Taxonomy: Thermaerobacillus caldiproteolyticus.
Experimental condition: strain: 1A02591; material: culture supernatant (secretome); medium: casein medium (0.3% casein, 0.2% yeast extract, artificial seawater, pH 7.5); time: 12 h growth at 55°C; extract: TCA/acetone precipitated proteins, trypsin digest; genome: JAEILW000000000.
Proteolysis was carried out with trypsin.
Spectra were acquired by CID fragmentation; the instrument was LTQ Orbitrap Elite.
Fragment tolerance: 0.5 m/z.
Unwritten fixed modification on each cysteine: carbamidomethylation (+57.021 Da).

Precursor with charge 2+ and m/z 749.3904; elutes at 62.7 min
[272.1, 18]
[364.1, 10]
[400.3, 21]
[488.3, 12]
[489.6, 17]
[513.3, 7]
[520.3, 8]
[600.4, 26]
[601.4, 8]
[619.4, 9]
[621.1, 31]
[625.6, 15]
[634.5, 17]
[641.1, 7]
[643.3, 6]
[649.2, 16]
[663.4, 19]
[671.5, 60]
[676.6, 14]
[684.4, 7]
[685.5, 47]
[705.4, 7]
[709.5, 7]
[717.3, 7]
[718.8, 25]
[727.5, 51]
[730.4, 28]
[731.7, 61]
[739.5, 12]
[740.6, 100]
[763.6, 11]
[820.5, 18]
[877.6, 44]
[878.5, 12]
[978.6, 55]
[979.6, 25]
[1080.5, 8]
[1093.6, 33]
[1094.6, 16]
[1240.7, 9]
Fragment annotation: 272.1 is y2 | 400.3 is y3 | 513.3 is y4 | 520.3 is b5 | 600.4 is y5 | 601.4 is y5 isotope | 621.1 is y11++ | 671.5 is y12++ | 717.3 is b8-H2O | 740.6 is parent-H2O++ | 763.6 is y6 | 820.5 is y7 | 877.6 is y8 | 878.5 is y8 isotope | 978.6 is y9 | 979.6 is y9 isotope | 1080.5 is b11-H2O | 1093.6 is y10 | 1094.6 is y10 isotope | 1240.7 is y11
ID: GVTFDTGGYSIKPR, 99%
PTMs: none | Chemical formula: C67H104N18O21 | Monoisotopic mass: 1496.7623 Da | Precursor mass error: +2.6 ppm | Share of listed intensity explained: 57% | Bond coverage: 11 of 13 | From protein: Probable cytosol aminopeptidase (pepA, A0A7V9Z7X7) | Position in protein: 266-279 | Residues whose order the peaks leave open: G1-V2, P13-R14